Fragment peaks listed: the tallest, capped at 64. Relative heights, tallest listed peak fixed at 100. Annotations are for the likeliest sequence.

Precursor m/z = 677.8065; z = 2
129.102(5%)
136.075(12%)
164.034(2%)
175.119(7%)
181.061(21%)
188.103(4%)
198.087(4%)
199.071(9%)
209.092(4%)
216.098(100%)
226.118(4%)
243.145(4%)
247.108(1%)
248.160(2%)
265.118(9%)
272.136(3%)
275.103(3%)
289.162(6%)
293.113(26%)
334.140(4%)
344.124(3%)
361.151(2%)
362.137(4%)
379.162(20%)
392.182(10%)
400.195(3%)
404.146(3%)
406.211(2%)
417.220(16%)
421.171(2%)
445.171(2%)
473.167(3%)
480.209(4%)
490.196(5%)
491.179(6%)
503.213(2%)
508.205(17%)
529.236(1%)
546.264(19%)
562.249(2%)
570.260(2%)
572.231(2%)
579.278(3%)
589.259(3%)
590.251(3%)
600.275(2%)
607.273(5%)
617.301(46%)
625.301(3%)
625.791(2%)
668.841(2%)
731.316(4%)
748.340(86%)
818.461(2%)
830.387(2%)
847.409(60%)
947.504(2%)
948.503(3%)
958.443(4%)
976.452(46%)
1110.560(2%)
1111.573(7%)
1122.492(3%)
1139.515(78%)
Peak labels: 175.119 = y1 +R, 289.162 = y2 +N, 417.220 = y3 +Q, 546.264 = y4 +E, 617.301 = y5 +A, 748.340 = y6 +M, 847.409 = y7 +V, 976.452 = y8 +E, 1139.515 = y9 +Y, 570.260 = y9 2+, 216.098 = b2 +SQ, 379.162 = b3 +Y, 508.205 = b4 +E, 607.273 = b5 +V, 272.136 = y2-NH3, 400.195 = y3-NH3, 529.236 = y4-NH3, 600.275 = y5-NH3, 731.316 = y6-NH3, 830.387 = y7-NH3, 958.443 = y8-H2O, 1122.492 = y9-NH3, 198.087 = b2-H2O, 199.071 = b2-NH3, 361.151 = b3-H2O, 362.137 = b3-NH3, 490.196 = b4-H2O, 491.179 = b4-NH3, 589.259 = b5-H2O, 590.251 = b5-NH3, 188.103 = a2, 480.209 = a4, 579.278 = a5, 265.118 = int YE-CO, 275.103 = int YE-H2O, 293.113 = int YE, 392.182 = int YEV, 421.171 = int QYE, 136.075 = imm Y
Sequences that fit:
* SQYEVMAEQNR 0.99
Calculated mass: 1353.5983 Da
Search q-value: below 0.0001
Source protein: Keratin, type I cytoskeletal 19 (KRT19, P08727)
Species: Homo sapiens
Neutral mass: 1353.598 Da
Order not fixed by the main ion series: S1-Q2

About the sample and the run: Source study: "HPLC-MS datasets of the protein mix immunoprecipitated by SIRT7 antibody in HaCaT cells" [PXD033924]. The sample under study is from Homo sapiens. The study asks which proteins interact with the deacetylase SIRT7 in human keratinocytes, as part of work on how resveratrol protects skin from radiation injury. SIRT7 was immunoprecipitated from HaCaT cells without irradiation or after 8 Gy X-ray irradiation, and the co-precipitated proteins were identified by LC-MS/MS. Conditions of this sample: strain: HaCaT; material: keratinocyte cell lysate; medium: DMEM with 10% fetal bovine serum. Digestion protease: trypsin. Instrument and fragmentation method: Orbitrap Fusion, HCD.